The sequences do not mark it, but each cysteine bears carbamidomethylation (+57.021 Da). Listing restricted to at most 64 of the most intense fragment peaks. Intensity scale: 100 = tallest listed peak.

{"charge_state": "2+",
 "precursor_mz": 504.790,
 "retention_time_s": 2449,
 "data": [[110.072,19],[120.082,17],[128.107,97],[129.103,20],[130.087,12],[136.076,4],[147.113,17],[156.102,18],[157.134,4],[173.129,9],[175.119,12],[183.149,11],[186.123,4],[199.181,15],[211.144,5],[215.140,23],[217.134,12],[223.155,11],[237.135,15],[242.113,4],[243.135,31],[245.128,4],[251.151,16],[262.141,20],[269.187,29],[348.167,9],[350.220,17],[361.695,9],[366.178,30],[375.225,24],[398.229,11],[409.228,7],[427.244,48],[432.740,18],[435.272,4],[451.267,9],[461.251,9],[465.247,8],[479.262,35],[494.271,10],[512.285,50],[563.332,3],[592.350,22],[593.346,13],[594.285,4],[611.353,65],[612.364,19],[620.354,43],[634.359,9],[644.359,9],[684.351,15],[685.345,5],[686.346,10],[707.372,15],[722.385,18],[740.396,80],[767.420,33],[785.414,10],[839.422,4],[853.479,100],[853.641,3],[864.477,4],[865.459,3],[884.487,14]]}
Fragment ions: 147.113 y1, 262.141 y2, 375.225 y3, 512.285 y4, 611.353 y5, 740.396 y6, 853.479 y7, 427.244 y7++, 156.102 b1, 269.187 b2, 398.229 b3, 634.359 b5, 129.103 y1-H2O, 130.087 y1-NH3, 494.271 y4-H2O, 593.346 y5-H2O, 722.385 y6-H2O, 361.695 y6-H2O++, 128.107 a1, 215.140 int(LE-CO), 223.155 int(HI-CO), 237.135 int(VH), 243.135 int(LE), 251.151 int(HI), 348.167 int(EVH-H2O), 350.220 int(VHI), 366.178 int(EVH), 465.247 int(VHID), 479.262 int(LEVH), 110.072 imm(H)
Hits:
* (ac)-ILEVHIDK (99%)
Mods: acetylation on the N-terminus
Elemental formula: C46H77N11O14
Theoretical neutral mass: 1007.5651 Da
Protein match: DnaJ homolog subfamily A member 1 (DNAJA1, P31689)
Residues: 207-214
Neutral mass: 1007.565 Da

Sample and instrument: In terms of species, the sample is from Homo sapiens. The proteins underwent trypsin digestion. Fragmentation was carried out by HCD.